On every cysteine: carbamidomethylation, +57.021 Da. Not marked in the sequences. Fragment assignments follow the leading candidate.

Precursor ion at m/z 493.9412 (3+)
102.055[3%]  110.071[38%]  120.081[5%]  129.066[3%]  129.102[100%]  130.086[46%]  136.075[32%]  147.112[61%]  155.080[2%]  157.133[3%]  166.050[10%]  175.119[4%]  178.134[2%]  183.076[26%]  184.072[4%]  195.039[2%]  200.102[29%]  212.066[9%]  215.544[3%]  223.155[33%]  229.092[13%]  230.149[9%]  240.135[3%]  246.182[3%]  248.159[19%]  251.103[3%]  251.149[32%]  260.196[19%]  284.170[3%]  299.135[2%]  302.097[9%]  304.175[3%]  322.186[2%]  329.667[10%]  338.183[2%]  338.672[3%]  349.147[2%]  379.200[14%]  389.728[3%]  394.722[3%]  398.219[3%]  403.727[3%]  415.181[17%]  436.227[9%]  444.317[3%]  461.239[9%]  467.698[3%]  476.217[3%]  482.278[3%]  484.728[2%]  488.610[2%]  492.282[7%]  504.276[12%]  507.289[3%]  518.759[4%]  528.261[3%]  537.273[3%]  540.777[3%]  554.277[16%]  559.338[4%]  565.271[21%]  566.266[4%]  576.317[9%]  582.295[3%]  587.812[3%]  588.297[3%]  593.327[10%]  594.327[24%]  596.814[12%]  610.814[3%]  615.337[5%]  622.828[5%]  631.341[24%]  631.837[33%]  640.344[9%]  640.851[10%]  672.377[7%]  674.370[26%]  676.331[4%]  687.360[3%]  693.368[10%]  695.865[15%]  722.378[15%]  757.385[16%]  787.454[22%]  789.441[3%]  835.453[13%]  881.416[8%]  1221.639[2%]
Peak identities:
y1 +K 147.11
y2 +I 260.20
y4 +AI 444.32
y5 +D 559.34
y6 +D 674.37
y7 +I 787.45
y11(2+) 615.34
b2 +HI 251.15
b3 +A 322.19
b4 +N 436.23
b5 +E 565.27
b6 +K 693.37
b7(2+) +I 403.73
b8(2+) +D 461.24
b9(2+) +D 518.76
b10(2+) +A 554.28
b11(2+) +I 610.81
y1-18 129.10
y1-17 130.09
b3-18 304.18
b6-18(2+) 338.18
b6-17(2+) 338.67
b7-18(2+) 394.72
a2 223.16
a5 537.27
internal DDA 302.10
internal IDDA 415.18
Imm-E 102.06
Imm-H 110.07
Top candidate: HIANEKIDDAIIK
Probability correct: 0.99
Modifications: none
Bond coverage: 11 of 12
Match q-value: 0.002
Species: Nasonia vitripennis
Observed mass: 1478.802 Da
Peptide ends: one end was not made by the enzyme
Stretches of unproven order: H1-I2

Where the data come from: Sample species: Nasonia vitripennis. Cleaved with trypsin. Spectra were acquired on Q Exactive HF.